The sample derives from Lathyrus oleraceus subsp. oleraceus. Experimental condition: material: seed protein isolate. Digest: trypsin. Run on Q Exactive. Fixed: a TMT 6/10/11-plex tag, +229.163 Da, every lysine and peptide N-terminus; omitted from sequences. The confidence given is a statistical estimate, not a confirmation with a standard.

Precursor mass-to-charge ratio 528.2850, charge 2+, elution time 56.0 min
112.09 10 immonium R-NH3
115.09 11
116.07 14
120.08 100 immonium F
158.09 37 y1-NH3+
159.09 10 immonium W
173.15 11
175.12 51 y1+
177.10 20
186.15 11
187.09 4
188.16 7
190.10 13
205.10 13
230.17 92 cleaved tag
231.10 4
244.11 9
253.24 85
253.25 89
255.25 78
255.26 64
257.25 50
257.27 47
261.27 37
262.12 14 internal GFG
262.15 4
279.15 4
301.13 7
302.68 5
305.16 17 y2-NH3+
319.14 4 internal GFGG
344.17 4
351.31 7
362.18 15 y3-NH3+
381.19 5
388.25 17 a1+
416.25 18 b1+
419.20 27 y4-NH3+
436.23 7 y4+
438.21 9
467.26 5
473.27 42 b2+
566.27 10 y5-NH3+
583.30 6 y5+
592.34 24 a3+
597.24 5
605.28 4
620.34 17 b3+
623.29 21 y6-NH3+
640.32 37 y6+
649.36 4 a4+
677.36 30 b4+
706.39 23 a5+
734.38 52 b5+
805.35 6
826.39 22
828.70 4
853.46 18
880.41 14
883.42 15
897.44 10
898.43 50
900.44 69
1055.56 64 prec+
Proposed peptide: WGFGGFR [99%]
Modified residues: only the fixed ones
Chemical formula: C49[13C]4H71N12[15N]O10
Calculated monoisotopic mass: 1054.5551 Da
Mass error: +0.3 ppm
Explained intensity: 47%
Order taken from the database: none